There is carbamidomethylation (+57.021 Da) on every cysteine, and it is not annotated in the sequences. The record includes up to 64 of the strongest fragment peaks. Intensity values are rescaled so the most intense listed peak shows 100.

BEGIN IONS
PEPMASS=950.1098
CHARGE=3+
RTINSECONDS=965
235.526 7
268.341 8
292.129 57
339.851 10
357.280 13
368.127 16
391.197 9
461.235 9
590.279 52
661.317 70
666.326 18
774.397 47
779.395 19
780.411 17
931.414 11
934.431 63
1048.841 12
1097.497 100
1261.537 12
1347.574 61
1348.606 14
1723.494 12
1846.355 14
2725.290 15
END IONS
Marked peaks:
* 292.129 = b3
* 391.197 = b4
* 461.235 = y4
* 590.279 = y5
* 661.317 = y6
* 666.326 = b6
* 774.397 = y7
* 934.431 = y8
* 1097.497 = y9
Possible peptides:
1. SGFVQFLTNTFSTASYYCLAEENAK: high, 90%
Chemical formula: C128H186N30O42S
Source protein: Cytotoxin associated protein A (cagA, Q14U69)
Taxon: Helicobacter pylori
Precursor neutral mass: 2847.308 Da
Order not fixed by the main ion series: S1-F3, Q5-F6, L7-Y16, E22-K25

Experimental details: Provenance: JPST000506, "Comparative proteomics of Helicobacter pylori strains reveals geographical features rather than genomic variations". The study profiles the whole proteomes of 7 Helicobacter pylori strains by LC-MS/MS. It searches the data against a non-redundant tryptic peptide database built from 52 sequenced H. pylori genomes, so that strains without a sequenced genome can also be analysed. Strains are clustered by proteome profile and compared with genome-based clustering, and phosphorylation sites are identified. Conditions of this sample: organism: Helicobacter pylori. enzyme=trypsin.